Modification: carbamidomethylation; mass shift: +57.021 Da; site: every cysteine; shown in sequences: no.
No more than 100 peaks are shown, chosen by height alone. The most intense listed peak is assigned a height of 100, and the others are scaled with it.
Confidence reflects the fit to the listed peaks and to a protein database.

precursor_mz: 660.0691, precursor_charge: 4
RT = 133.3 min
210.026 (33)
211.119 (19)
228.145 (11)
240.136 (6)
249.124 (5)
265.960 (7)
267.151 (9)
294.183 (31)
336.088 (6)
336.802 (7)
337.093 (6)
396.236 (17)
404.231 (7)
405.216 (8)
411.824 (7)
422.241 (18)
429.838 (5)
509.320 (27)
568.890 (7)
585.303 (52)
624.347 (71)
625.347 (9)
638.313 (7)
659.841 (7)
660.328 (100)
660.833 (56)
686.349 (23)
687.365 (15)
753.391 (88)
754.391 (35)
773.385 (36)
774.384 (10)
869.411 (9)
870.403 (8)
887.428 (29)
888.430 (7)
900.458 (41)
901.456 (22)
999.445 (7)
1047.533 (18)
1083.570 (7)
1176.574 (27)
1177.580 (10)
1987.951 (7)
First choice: ARPALDEFFEKSETENSTYQFK
Est. probability: 99%
Mods: none
Mass error: +3.0 ppm
Backbone bonds with an ion: 14 of 21
Observed mass: 2636.247 Da
Order not fixed by the main ion series: A1-R2, P3-A4, K11-E15, F21-K22
Explained peaks: 294.183 y2 +FK | 422.241 y3 +Q | 585.303 y4 +Y | 686.349 y5 +T | 773.385 y6 +S | 887.428 y7 +N | 869.411 y14^2+ | 228.145 b2 +AR | 396.236 b4 +PA | 509.320 b5 +L | 624.347 b6 +D | 753.391 b7 +E | 900.458 b8 +F | 1047.533 b9 +F | 1176.574 b10 +E | 404.231 y3-H2O | 405.216 y3-NH3 | 870.403 y7-NH3 | 999.445 y8-NH3 | 211.119 b2-NH3 | 625.347 b6 M+1 | 754.391 b7 M+1 | 774.384 y6 M+1 | 888.430 y7 M+1 | 901.456 b8 M+1 | 1177.580 b10 M+1

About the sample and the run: The study's record names Leishmania tarentolae and Trypanosoma cruzi strain CL Brener. The proteins were cleaved with trypsin. The instrument was Q Exactive.